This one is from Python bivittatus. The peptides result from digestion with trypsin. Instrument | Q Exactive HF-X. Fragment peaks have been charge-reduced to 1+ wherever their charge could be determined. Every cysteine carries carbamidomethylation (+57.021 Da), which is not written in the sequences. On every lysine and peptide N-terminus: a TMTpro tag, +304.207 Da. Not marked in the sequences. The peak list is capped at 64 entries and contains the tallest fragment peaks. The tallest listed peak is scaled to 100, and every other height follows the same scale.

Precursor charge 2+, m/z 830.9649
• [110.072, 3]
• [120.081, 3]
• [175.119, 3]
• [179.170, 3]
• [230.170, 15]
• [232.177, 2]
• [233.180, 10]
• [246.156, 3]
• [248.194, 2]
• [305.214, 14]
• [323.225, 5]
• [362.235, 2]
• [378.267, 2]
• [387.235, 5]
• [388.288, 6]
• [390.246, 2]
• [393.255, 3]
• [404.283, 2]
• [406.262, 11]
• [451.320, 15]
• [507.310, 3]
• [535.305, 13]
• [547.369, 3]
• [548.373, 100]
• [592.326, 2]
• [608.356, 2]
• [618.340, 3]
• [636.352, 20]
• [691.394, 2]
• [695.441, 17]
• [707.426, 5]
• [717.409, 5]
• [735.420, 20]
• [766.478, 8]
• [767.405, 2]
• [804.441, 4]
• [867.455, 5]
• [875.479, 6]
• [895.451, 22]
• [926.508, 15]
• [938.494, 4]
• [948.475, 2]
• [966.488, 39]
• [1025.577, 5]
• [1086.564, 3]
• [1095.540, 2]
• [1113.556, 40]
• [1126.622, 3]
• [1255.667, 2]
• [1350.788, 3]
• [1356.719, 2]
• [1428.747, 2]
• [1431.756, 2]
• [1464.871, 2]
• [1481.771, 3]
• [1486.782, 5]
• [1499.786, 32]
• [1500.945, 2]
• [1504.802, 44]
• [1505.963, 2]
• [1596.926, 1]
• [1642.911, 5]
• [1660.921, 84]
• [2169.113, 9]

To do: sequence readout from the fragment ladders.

In neutral form, the 2+ precursor at m/z 830.9649 has a mass of 1659.915 Da.

y ladder, read from the C-terminal end, beginning with water plus a proton (19.018):
y1 451.320: +432.302 = K(+304.21)
y2 548.373: +97.053 = P
y3 695.441: +147.068 = F
y4 766.478: +71.037 = A
y5 926.508: +160.030 = C(+57.02)
y6 1025.577: +99.069 = V
y7 1126.622: +101.045 = T
y8 1255.667: +129.045 = E
Between the last y ion and the whole peptide (MH+): 405.26 = T with the terminal +304.21

b fragments, read from the N-terminus, starting with one proton (1.007):
b1 406.262: +405.255 = T with the terminal +304.21
b2 535.305: +129.043 = E
b3 636.352: +101.047 = T
b4 735.420: +99.068 = V
b5 895.451: +160.031 = C(+57.02)
b6 966.488: +71.037 = A
b7 1113.556: +147.068 = F
Last b -> MH+ - H2O (whole peptide): 529.36 = possibly K(+304.21) + P

Match: TETVCAFPK, calculated mass 1659.915 Da.

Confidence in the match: 99%
Matched peaks: 451.32 [y1]; 548.37 [y2]; 695.44 [y3]; 766.48 [y4]; 926.51 [y5]; 1025.58 [y6]; 1126.62 [y7]; 1255.67 [y8]; 406.26 [b1]; 535.31 [b2]; 636.35 [b3]; 735.42 [b4]; 895.45 [b5]; 966.49 [b6]; 1113.56 [b7]; 618.34 [b3-H2O]; 717.41 [b4-H2O]; 948.48 [b6-H2O]; 1095.54 [b7-H2O]; 378.27 [a1]; 507.31 [a2]; 608.36 [a3]; 707.43 [a4]; 867.46 [a5]; 938.49 [a6]; 1660.92 [prec]; 120.08 [imm. F]; 305.21 [intact tag]